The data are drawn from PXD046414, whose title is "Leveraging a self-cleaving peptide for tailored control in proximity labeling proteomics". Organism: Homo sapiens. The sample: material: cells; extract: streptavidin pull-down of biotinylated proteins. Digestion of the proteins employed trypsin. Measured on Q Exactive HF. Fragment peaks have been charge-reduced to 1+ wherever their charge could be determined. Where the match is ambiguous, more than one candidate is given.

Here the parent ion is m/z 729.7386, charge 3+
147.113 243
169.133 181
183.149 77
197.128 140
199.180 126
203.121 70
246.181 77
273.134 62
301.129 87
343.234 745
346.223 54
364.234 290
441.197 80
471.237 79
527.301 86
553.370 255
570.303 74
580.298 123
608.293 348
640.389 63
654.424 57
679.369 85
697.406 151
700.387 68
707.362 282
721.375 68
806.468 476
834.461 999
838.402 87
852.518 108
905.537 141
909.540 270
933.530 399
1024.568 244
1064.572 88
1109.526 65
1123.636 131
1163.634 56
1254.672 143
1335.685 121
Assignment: LLHYLGHVMVN(+0.98)GPTTPIPVK
Chance of being right: 99%
Formula: C102H163N25O26S
Calculated mass: 2186.1922 Da
Error: +0.8 ppm
Bond coverage: 14 of 19
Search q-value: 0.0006
Protein's organism: Homo sapiens
Order taken from the database: L1-H3, L5-G6, P13-T14, P16-I17
Peak labels: 834.46 b7 | 343.23 y3 | 806.47 a7 | 933.53 b8 | 364.23 b3 | 909.54 y9 | 553.37 y5 | 1024.57 y10 | 147.11 y1 | 169.13 int. PV-CO | 697.41 b6 | 1254.67 y12 | 905.54 a8 | 197.13 int. PV | 1123.64 y11 | 199.18 a2 | 1335.69 b12 | 852.52 y8 | 1064.57 b9 | 301.13 int. HY | 527.30 b4 | 471.24 int. HYLG | 246.18 y2 | 273.13 int. HY-CO | 654.42 y6 | 1163.63 b10 | 346.22 b3-H2O